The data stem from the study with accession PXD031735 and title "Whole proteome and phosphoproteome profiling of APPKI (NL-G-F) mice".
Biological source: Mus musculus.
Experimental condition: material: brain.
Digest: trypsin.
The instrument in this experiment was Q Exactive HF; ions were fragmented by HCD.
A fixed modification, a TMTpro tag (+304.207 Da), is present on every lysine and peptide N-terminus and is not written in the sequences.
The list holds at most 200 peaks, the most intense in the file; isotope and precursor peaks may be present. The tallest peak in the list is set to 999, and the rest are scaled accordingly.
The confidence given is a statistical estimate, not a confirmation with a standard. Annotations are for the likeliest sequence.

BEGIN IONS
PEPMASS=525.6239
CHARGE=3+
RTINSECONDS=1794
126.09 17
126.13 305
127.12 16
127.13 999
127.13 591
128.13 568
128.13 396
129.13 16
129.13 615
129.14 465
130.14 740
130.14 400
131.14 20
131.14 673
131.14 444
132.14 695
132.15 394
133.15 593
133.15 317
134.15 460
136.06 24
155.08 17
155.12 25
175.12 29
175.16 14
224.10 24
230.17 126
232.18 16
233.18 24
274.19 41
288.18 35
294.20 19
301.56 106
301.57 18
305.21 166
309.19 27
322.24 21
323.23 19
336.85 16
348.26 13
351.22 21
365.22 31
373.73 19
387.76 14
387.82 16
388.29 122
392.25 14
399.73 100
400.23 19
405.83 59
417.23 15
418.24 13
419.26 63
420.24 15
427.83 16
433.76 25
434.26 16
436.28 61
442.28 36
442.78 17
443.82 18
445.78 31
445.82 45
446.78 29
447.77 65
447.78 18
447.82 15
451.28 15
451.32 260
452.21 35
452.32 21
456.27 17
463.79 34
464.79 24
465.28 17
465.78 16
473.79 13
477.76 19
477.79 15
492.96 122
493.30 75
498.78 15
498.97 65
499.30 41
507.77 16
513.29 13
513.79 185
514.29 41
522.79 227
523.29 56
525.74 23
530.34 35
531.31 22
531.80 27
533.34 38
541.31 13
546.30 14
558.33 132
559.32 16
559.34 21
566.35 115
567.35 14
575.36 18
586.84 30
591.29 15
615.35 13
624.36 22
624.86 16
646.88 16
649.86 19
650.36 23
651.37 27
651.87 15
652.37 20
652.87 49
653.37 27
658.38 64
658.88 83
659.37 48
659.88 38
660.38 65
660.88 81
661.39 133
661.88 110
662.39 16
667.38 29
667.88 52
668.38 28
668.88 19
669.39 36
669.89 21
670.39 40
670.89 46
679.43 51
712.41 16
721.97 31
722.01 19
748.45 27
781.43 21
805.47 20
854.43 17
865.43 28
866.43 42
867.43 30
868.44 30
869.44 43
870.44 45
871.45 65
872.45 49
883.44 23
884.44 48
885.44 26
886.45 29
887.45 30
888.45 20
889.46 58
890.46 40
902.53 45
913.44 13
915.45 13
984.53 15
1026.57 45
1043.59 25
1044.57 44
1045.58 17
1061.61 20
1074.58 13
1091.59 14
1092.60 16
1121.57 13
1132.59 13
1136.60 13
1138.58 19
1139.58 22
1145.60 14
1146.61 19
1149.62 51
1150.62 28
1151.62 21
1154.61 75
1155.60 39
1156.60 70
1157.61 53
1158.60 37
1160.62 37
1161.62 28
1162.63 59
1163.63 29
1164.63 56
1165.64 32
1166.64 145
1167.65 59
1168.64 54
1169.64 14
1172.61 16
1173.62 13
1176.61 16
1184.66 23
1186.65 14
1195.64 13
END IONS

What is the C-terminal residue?
That is lysine (K).

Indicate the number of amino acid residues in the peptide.
The peptide is 8 residues long.

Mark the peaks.
451.32 is y1 | 566.35 is y2 | 679.43 is y3 | 1156.60 is y7 | 419.26 is b1 | 575.36 is b2 | 288.18 is b2²⁺ | 365.22 is b4²⁺ | 748.45 is y4-H3PO4 | 805.47 is y5-H3PO4 | 902.53 is y6-H3PO4 | 1139.58 is y7-NH3 | 558.33 is b2-NH3 | 712.41 is b4-NH3 | 399.73 is b5-H3PO4²⁺ | 456.27 is b6-H3PO4²⁺ | 1026.57 is b7-H3PO4 | 513.79 is b7-H3PO4²⁺ | 492.96 is p-H3PO4³⁺ | 305.21 is whole tag | 126.13 is tag reporter | 127.12 is tag reporter | 127.13 is tag reporter | 127.13 is tag reporter | 128.13 is tag reporter | 128.13 is tag reporter | 129.13 is tag reporter | 129.13 is tag reporter | 129.14 is tag reporter | 130.14 is tag reporter | 130.14 is tag reporter | 131.14 is tag reporter | 131.14 is tag reporter | 131.14 is tag reporter | 132.14 is tag reporter | 132.15 is tag reporter | 133.15 is tag reporter | 133.15 is tag reporter | 134.15 is tag reporter | 400.23 is b5-H3PO4²⁺ M+1 | 452.32 is y1 M+1 | 493.30 is p-H3PO4³⁺ M+1 | 514.29 is b7-H3PO4²⁺ M+1 | 559.34 is b2-NH3 M+1 | 567.35 is y2 M+1 | 1157.61 is y7 M+1

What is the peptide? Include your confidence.
NRPGS(+79.97)LDK (prob. 99%)